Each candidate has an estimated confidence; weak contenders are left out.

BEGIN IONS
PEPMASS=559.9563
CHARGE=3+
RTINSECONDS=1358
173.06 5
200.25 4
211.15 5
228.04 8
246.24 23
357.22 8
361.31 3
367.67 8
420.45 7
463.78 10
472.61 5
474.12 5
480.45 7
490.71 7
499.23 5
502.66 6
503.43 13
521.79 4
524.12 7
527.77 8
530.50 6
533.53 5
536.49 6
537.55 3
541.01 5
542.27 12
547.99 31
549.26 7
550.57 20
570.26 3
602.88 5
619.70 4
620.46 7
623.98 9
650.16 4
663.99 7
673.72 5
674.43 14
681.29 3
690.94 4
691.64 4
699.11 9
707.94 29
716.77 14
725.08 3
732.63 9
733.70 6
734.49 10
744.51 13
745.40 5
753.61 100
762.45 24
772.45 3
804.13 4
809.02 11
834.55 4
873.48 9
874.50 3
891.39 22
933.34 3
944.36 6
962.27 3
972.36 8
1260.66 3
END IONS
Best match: ATGTTQLRDPYIDAR, 99%
Elemental formula: C71H116N22O25
Error: -0.7 ppm
Protein: Flagellar hook-associated protein 1 (flgK, A0A5D0WP00)
Residues: 69-83
Organism: Acetobacterium wieringae
Precursor neutral mass: 1676.847 Da
Labelled peaks: y2 +AR 246.24, y3 +D 361.31, y4 +I 474.12, y6 +PY 734.49, y8 2+ +RD 503.43, y10 2+ +QL 623.98, y11 2+ +T 674.43, y12 2+ +T 725.08, y13 2+ +G 753.61, y14 2+ +T 804.13, b2 +AT 173.06, b9 944.36, b11 2+ +PY 602.88, b13 2+ +ID 716.77, y2-H2O 228.04, b6-H2O 542.27, b9-H2O 2+ 463.78, b13-H2O 2+ 707.94, y6 2+ or y9-H2O 3+ 367.67

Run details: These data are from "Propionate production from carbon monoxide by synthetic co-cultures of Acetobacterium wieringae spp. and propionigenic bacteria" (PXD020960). Organisms in this study: Acetobacterium wieringae and Anaerotignum neopropionicum DSM 3847. Sample conditions: strain: Acetobacterium wieringae strain JM + Anaerotignum neopropionicum DSM 3847; material: cell pellet; treatment: carbon monoxide with 20 mM acetate; medium: basal medium with 1 mM formate, 0.1 g/L yeast extract, 20 mM acetate, CO/N2/CO2 (50:30:20) headspace; time: day 15; extract: SDS lysate, in-gel trypsin digest; fraction: gel slice 2. Proteins were digested with trypsin. The peptide ions were fragmented by CID; the mass spectrometer was LTQ Orbitrap. Low-resolution MS/MS; allow 0.5 m/z on fragment masses.